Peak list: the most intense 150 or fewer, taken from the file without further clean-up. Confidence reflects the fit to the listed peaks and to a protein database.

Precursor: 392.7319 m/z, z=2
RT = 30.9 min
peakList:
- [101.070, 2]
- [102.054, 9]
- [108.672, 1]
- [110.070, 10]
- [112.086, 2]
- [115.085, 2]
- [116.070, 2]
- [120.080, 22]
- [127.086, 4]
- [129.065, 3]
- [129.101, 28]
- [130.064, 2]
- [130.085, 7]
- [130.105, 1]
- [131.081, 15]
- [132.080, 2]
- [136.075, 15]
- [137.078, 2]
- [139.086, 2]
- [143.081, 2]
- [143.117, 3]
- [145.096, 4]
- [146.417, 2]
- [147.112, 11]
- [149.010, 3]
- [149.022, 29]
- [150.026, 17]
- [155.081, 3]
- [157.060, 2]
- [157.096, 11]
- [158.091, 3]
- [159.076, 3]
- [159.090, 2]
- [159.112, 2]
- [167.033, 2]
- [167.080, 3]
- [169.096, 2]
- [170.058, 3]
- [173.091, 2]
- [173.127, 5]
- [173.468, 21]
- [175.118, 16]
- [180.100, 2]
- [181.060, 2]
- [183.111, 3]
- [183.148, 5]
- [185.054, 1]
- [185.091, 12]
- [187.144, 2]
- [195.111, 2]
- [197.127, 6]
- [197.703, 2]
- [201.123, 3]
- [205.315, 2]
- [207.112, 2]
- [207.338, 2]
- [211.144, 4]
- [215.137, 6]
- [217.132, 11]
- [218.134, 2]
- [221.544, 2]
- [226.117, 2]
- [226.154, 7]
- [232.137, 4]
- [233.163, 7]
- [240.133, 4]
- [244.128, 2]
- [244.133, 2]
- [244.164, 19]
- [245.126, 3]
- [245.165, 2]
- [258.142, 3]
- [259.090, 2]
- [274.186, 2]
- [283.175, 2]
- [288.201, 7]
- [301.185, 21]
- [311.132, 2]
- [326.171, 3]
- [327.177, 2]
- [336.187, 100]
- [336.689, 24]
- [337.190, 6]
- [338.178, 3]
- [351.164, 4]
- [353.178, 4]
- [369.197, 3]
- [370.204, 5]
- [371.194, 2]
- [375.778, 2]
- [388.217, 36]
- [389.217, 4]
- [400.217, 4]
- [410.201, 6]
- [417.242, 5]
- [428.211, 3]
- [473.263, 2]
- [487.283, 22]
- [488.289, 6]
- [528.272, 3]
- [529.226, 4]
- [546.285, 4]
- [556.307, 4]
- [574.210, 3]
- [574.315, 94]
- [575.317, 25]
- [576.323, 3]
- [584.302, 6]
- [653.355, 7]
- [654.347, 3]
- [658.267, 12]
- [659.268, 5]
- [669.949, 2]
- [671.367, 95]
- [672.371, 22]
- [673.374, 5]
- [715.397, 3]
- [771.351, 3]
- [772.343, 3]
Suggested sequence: IPSVSGPK (99%)
Formula: C35H61N9O11; Calculated mass: 783.4491 Da; Precursor error: +0.2 ppm; Share of listed intensity explained: 62%; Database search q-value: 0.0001
What each peak is: 336.187 -> y7^2, 671.367 -> y7, 574.315 -> y6, 388.217 -> y4, 129.101 -> y1-18, 575.317 -> y6 13C, 336.689 -> y7^2 13C, 487.283 -> y5, 672.371 -> y7 13C, 301.185 -> y3, 244.164 -> y2, 185.091 -> int. PS, 157.096 -> int. PS-28, 147.112 -> y1, 226.154 -> y2-18, 130.085 -> y1-17, 653.355 -> y7-18, 488.289 -> y5 13C, 337.190 -> y7^2 13C2, 370.204 -> y4-18, 183.148 -> a2, 673.374 -> y7 13C2, 211.144 -> b2, 556.307 -> y6-18, 389.217 -> y4 13C, 127.086 -> int. GP-28, 167.080 -> int. PS-18, 428.211 -> int. PSVSG, 654.347 -> y7-17, 576.323 -> y6 13C2, 155.081 -> int. GP, 245.165 -> y2 13C, 226.117 -> int. VSG-18, 371.194 -> y4-17, 244.128 -> int. VSG, 283.175 -> y3-18, 130.105 -> y1-18 13C
Apparently also in the isolation window: SAPFIEC[Carbamidomethyl]HGR, 3+, precursor 391.85. Ions: 159.076 -> b2, 175.118 -> y1, 232.137 -> y2, 369.197 -> y3, 529.226 -> y4, 658.267 -> y5, 771.351 -> y6

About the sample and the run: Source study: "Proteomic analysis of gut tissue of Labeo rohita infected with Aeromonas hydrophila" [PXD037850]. The sample was obtained from Labeo rohita. The sample: material: intestine tissue; treatment: vehicle (PBS injection); time: 48 hours post infection. For digestion, trypsin was used. Which instrument and fragmentation? Orbitrap Fusion and HCD.